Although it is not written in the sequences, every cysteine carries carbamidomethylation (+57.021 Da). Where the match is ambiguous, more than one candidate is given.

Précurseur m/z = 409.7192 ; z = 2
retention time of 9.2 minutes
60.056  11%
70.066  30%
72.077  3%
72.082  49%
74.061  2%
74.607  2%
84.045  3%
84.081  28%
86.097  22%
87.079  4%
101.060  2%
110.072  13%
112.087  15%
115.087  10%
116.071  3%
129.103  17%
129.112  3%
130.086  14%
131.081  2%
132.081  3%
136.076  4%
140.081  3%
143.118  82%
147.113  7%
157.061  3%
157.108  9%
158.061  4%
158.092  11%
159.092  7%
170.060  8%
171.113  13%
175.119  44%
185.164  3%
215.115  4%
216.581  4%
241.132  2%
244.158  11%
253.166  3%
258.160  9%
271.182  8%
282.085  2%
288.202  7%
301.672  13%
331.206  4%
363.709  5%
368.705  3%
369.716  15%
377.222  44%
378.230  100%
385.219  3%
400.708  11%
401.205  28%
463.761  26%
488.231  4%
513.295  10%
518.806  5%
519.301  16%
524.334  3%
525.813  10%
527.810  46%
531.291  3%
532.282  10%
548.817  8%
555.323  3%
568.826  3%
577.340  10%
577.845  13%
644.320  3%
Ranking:
1. RMAEVGR	fair, 80%
Observed mass: 817.424 Da
Peak annotations:
- 72.082: imm. V
- 84.045: imm. E-H2O
- 112.087: imm. R-NH3
- 129.112: a1
- 157.108: y1-H2O
- 158.092: y1-NH3
- 175.119: y1
- 215.115: y2-NH3
- 331.206: y3
- 401.205: prec-NH3++
- 488.231: b4
- 531.291: y5
- 644.320: b6

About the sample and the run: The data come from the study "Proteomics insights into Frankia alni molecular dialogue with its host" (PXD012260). Taxonomy: Frankia alni ACN14a. Sample conditions: strain: ACN14a. Proteolytic enzyme: trypsin. Acquired on Q Exactive.